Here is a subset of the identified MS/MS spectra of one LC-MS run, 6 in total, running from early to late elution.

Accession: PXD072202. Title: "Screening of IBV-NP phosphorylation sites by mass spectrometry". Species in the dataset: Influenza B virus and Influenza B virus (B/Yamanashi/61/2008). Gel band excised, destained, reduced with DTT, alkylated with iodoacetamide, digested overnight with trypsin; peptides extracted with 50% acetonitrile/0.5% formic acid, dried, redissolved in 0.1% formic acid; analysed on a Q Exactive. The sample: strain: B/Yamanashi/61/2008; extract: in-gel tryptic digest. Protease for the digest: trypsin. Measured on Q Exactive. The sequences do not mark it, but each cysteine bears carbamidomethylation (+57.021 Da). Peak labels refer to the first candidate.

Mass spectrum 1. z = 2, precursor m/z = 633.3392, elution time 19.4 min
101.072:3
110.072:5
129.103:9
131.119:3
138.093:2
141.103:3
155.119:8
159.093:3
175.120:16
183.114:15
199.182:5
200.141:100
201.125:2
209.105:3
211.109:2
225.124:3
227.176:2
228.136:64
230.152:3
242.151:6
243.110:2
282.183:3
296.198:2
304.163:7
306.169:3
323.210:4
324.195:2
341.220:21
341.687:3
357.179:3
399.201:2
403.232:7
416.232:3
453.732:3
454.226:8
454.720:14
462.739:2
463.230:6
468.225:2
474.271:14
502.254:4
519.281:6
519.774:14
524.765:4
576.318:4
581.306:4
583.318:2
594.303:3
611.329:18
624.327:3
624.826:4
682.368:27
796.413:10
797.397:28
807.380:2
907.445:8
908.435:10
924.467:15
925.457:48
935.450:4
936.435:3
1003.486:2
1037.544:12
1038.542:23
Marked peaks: Imm-Q 101.072; Imm-H 110.072; y1 175.120; int(LI-CO) 199.182; a2 200.141; int(AH) 209.105; b2-NH3 211.109; int(LI) 227.176; b2 228.136; int(IQ) 242.151; y2 304.163; y5++ 306.169; b3-H2O 323.210; b3-NH3 324.195; b3 341.220; y6++ 341.687; int(IQN[Deamidated]) 357.179; y7++ 399.201; y3 403.232; y8-H2O++ 454.226; y8-NH3++ 454.720; y8++ 463.230; y4 474.271; y9++ 519.774; y10++ 576.318; y5-NH3 594.303; y5 611.329; precursor-H2O++ 624.327; precursor-NH3++ 624.826; y6 682.368; y7 797.397; y8-H2O 907.445; y8-NH3 908.435; y8 925.457; y9 1038.542
Ranked matches:
  NLIQN[Deamidated]AHAVER (98%)
Modified residues: deamidation on N5
Mass error: +9.0 ppm

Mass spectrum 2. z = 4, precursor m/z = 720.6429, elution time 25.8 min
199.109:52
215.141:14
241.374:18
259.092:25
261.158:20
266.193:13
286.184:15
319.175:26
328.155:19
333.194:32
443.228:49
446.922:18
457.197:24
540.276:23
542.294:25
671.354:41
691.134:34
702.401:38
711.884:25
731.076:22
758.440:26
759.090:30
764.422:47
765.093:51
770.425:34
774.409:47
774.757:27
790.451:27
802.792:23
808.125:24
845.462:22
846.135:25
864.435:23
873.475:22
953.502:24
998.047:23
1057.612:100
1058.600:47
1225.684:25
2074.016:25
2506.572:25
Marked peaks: b2 199.109; y2 261.158; b3 328.155; b4 457.197; y5 542.294; y23+++ 770.425; y24+++ 808.125; b17++ 864.435; b26+++ 873.475
Ranked matches:
  TPEEISSGTSGTTRPIIRPATLAPPSNK at M+1 (85%)
  none of these (15%)
Modified residues: none

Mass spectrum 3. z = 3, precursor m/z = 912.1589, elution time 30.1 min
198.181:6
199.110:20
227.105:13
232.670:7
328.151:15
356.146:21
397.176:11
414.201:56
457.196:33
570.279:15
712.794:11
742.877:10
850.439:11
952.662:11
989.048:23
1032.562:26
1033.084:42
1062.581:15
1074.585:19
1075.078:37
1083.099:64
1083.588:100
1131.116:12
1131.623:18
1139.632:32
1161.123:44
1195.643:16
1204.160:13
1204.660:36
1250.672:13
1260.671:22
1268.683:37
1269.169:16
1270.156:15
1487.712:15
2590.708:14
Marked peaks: b2 199.110; int(PE) 227.105; b3 328.151; int(PEE) 356.146; y4-NH3 397.176; y4 414.201; b4 457.196; b5 570.279; y9-NH3 850.439; y20++ 989.048; y21++ 1032.562; y22-NH3++ 1074.585; y22-NH3++ M+1 1075.078; y22++ 1083.099; y23-NH3++ 1131.116; y23-NH3++ M+1 1131.623; y23++ 1139.632; b23++ 1161.123; y24-NH3++ 1195.643; y24++ 1204.160; y24++ M+1 1204.660; y25++ 1268.683
Ranked matches:
  TPEEITSGTSGATRPIIRPATLAPPSN (90%)
Modified residues: none
Mass error: +9.2 ppm
Peptide ends: one end was not made by the enzyme

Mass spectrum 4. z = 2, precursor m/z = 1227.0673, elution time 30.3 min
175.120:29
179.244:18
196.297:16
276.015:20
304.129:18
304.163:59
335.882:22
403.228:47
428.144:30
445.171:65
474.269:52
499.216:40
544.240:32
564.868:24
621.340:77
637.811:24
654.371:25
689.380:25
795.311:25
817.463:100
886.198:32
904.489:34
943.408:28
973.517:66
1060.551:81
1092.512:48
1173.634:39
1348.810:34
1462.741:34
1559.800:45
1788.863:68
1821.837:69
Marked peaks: y1 175.120; y2 304.163; y3 403.228; b5-NH3 428.144; b5 445.171; y4 474.269; b6 544.240; y5 621.340; y7 817.463; y8 904.489
Ranked matches:
  SGGNEVSGDGGSGQISCSPVFAVER (90%)
Modified residues: only the fixed ones
Mass error: +11.2 ppm

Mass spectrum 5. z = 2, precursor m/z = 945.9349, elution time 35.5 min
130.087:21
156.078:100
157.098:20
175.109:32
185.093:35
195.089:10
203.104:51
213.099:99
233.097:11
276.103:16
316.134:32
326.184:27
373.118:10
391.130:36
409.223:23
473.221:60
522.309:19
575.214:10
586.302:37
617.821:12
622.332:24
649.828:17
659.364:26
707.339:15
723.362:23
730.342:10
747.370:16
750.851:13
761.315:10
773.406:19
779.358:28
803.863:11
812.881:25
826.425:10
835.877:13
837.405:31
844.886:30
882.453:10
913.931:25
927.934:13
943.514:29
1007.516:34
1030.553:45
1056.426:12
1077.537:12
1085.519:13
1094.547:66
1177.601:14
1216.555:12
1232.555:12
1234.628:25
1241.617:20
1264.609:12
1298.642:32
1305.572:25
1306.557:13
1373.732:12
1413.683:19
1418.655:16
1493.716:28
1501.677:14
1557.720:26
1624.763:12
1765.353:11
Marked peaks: y1 156.078; a2 175.109; b2-H2O 185.093; y2-H2O 195.089; b2 203.104; y2 213.099; int(TM) 233.097; int(MGS) 276.103; b3-H2O 316.134; y3 326.184; int(MGSD) 391.130; y4-CH4SO 409.223; y4 473.221; y5-CH4SO 522.309; b6-H2O 575.214; y5 586.302; y12-CH4SO++ 617.821; y12++ 649.828; y6-CH4SO 659.364; y13++ 707.339; y6 723.362; y15-CH4SO++ 747.370; y14++ 750.851; y7-CH4SO 773.406; y15++ 779.358; y16-CH4SO++ 812.881; y16-H2O++ 835.877; y7 837.405; y16++ 844.886; precursor-CH4SO++ 913.931; y9-CH4SO 943.514; y9 1007.516; y10-CH4SO 1030.553; y10-NH3 1077.537; y10 1094.547; y11 1241.617; y12 1298.642; b13 1305.572; y13 1413.683; b14 1418.655; y15-CH4SO 1493.716; b15-CH4SO 1501.677; y15 1557.720; y16-CH4SO 1624.763
Ranked matches:
  TTMGSDGFSGLNHIM[Oxidation]IGH (99%)
Modified residues: oxidation on M15
Mass error: +8.0 ppm
Peptide ends: one end was not made by the enzyme

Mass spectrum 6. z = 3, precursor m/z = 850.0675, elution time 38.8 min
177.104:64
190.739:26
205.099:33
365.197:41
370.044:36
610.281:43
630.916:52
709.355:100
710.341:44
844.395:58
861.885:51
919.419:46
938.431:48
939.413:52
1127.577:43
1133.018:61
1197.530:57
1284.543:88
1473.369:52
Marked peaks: a2 177.104; b2 205.099; int(LNH) 365.197; y4 610.281; y5 709.355; precursor-NH3+++ 844.395; y14++ 861.885; y7 938.431; b11 1127.577; y9 1197.530; y10 1284.543
Ranked matches:
  GFSGLNHIMIGHSQMNDVCFQR (90%)
Modified residues: only the fixed ones
Mass error: +9.3 ppm
Peptide ends: one end was not made by the enzyme